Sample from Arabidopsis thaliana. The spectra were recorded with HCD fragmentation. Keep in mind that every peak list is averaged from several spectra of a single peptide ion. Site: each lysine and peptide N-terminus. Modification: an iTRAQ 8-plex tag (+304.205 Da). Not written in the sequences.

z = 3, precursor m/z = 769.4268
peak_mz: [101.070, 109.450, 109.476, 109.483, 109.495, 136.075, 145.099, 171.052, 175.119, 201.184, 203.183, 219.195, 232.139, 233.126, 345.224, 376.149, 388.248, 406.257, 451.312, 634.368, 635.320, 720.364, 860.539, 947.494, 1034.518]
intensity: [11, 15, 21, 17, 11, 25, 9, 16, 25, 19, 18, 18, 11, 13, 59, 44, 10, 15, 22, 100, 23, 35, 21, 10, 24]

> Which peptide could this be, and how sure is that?
TLDLIGNQISGGIPYDIGR - 0.99

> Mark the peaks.
101.070 imm Q, 136.075 imm Y, 175.119 y(1)+, 232.139 y(2)+, 345.224 y(3)+, 376.149 PYD internal, 406.257 b(1)+, 634.368 b(3)+, 720.364 y(6)+, 860.539 b(5)+, 947.494 y(9)+, 1034.518 y(10)+

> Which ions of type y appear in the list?
y1, y2, y3, y6, y9 and y10.